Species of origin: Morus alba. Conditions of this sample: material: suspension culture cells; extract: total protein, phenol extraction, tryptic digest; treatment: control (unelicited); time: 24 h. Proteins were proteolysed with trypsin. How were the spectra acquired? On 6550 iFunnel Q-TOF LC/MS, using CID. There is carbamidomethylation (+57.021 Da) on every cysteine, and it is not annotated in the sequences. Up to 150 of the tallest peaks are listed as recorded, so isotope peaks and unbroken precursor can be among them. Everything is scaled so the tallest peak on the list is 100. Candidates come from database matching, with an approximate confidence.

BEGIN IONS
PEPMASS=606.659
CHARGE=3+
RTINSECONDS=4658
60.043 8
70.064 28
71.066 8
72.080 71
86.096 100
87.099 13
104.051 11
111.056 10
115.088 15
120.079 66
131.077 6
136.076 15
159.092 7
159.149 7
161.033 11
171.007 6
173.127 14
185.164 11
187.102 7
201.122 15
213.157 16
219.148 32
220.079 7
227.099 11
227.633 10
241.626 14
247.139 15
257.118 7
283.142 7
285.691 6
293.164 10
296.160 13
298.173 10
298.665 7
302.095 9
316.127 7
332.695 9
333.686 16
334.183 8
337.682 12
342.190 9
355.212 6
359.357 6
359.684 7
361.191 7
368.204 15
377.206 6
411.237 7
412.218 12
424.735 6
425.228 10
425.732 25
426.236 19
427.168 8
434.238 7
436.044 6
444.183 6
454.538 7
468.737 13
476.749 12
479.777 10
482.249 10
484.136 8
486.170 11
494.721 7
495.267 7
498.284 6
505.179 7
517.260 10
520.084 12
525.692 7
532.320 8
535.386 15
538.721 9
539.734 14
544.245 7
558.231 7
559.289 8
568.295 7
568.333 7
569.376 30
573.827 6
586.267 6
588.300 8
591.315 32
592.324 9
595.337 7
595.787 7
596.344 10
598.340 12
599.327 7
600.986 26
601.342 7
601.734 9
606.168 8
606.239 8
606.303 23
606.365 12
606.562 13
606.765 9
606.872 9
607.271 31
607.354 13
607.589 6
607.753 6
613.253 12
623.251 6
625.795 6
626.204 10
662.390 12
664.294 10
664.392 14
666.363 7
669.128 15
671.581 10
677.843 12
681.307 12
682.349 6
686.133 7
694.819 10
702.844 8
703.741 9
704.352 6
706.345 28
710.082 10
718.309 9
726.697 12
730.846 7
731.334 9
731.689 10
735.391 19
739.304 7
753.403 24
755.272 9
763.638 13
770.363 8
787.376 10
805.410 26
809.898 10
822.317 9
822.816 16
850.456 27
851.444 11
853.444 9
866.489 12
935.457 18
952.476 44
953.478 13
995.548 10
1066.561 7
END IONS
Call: RNPNLASLFVDPEFAK (prob. 0.99)
PTMs: none
Molecular formula: C83H128N22O24
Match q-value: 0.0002
Ion assignments: immonium S at 60.043, immonium P at 70.064, immonium V at 72.080, immonium L/I at 86.096, immonium L/I iso1 at 87.099, immonium F at 120.079, y2-NH3 at 201.122, b4++ at 241.626, y5++ at 296.160, b5++ at 298.173, b6++ at 333.686, b3 at 368.204, b7++ at 377.206, b8-H2O++ at 424.735, b8-NH3++ at 425.228, y8++ at 476.749, b4 at 482.249, b9-H2O++ at 498.284, y10-NH3++ at 568.295, y5 at 591.315, y5 iso1 at 592.324, b5 at 595.337, internal-PNLASL at 596.344, prec-NH3+++ at 600.986, b6 at 666.363, y6 at 706.345, b7-H2O at 735.391, b7 at 753.403, y7 at 805.410, b8 at 866.489, y8-NH3 at 935.457, y8 at 952.476, y8 iso1 at 953.478, b9-H2O at 995.548